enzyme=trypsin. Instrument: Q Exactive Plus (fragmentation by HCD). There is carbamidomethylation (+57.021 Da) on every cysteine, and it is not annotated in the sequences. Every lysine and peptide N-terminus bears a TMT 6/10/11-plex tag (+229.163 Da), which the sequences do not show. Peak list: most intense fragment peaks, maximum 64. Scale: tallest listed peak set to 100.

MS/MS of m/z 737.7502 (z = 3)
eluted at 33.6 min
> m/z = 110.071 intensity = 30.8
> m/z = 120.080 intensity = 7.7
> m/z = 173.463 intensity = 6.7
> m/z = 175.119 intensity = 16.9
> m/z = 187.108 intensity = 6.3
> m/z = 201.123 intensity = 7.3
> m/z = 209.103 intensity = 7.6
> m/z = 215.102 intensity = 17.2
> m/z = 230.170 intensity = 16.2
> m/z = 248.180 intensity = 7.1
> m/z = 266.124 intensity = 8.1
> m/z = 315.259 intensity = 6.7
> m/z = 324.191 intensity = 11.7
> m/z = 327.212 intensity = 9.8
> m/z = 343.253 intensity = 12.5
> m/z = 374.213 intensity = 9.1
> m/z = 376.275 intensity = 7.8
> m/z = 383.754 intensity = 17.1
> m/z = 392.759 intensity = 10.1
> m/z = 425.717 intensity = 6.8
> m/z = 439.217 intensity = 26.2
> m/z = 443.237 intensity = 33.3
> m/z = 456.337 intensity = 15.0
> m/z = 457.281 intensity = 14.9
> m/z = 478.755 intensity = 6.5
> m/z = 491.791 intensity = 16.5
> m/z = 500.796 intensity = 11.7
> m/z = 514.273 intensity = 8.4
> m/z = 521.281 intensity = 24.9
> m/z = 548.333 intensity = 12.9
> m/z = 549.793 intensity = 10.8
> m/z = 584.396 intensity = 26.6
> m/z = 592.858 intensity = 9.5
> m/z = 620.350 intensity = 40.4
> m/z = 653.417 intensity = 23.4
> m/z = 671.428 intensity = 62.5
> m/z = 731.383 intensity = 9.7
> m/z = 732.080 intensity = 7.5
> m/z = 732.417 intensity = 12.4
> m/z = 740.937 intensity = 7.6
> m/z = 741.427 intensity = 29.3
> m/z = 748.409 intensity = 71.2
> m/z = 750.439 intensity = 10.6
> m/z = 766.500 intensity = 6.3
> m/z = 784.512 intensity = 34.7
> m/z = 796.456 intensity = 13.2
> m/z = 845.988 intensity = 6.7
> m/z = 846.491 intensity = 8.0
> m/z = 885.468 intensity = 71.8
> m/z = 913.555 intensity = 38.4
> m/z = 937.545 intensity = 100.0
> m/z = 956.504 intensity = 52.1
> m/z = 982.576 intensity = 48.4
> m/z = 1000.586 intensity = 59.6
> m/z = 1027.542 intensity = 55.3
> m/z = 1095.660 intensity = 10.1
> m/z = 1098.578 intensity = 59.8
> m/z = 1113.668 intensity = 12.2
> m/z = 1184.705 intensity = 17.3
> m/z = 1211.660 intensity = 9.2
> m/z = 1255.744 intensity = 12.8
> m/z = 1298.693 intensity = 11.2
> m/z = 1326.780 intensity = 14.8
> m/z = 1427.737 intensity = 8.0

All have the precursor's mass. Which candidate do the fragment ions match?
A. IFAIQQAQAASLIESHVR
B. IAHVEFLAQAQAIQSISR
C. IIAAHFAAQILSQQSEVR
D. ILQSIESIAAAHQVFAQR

Candidate D: ILQSIESIAAAHQVFAQR. Matched b and y ions by option: 2 for A, 2 for B, 3 for C and 30 for D.

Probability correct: 0.99
Peak annotations:
- y7, 885.468
- y6, 748.409
- b4, 671.428
- y10, 1098.578
- b7, 1000.586
- y9, 1027.542
- y8, 956.504
- b7-H2O, 982.576
- y5, 620.350
- b6, 913.555
- b5, 784.512
- y7++, 443.237
- imm H, 110.071
- b3, 584.396
- y4, 521.281
- b4-H2O, 653.417
- b9, 1184.705
- y1, 175.119
- whole tag, 230.170
- b2, 456.337
- b11, 1326.780
- b13++, 796.456
- b10, 1255.744
- b1, 343.253
- b12++, 732.417
- b8, 1113.668
- y12, 1298.693
- y10++, 549.793
- b8-H2O, 1095.660
- y6-NH3, 731.383
- y11, 1211.660
- y3, 374.213
- y9++, 514.273
- int(HQ), 266.124
- y13, 1427.737
- b14++ isotope, 846.491
- imm F, 120.080
- int(AH), 209.103
- precursor-NH3+++, 732.080
- int(SI), 201.123
- a1, 315.259
- b14++, 845.988
- y8++, 478.755
- b5-H2O, 766.500